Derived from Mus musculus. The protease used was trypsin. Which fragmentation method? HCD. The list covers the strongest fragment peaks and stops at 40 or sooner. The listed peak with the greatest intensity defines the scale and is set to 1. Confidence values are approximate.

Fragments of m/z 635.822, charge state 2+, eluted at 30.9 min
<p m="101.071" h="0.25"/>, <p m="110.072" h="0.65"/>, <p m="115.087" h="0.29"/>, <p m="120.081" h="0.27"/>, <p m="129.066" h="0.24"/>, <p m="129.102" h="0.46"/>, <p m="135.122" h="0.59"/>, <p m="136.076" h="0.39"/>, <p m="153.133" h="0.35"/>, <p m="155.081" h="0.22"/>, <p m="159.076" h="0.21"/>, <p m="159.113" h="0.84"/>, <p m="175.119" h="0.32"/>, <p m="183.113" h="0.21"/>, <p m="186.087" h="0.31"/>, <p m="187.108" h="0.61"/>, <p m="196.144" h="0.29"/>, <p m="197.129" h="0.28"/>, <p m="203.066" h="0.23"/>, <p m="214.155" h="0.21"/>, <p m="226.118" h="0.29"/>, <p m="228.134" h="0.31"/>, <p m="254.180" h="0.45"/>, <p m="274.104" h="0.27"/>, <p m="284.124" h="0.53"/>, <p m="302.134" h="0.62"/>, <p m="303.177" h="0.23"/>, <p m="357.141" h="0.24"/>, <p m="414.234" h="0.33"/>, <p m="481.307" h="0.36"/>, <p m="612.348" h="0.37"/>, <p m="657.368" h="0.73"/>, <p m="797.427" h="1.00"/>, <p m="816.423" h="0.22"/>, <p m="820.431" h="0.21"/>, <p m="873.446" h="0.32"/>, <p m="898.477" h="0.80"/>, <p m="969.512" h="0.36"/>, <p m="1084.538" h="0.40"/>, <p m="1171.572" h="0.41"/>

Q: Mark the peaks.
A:
| m/z | ion |
|---|---|
| 153.133 | y1 +K[+6.0201] |
| 254.180 | y2 +T |
| 481.307 | y4 +NL |
| 612.348 | y5 +M |
| 797.427 | y7 +GQ |
| 898.477 | y8 +T |
| 969.512 | y9 +A |
| 1084.538 | y10 +D |
| 1171.572 | y11 +S |
| 187.108 | b2 +VS |
| 302.134 | b3 +D |
| 135.122 | y1-H2O |
| 284.124 | b3-H2O |
| 159.113 | a2 |
| 159.076 | TG internal |
| 186.087 | GQ internal |
| 203.066 | SD internal |
| 228.134 | NL internal |
| 274.104 | SDA internal |
| 101.071 | Imm-Q |

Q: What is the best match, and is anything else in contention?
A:
  VSDATGQMNLTK[+6.0201] - confident, 99%

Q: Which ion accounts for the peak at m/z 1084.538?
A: Assignment for m/z 1084.538: y10, i.e. the last 10 residues (DATGQMNLTK), charge 1+.

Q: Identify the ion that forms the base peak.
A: The signal at m/z 797.427 is annotated y7: the last 7 residues (GQMNLTK), charge 1+.

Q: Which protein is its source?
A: Macrophage-capping protein (Capg, P24452), residues 258 to 269.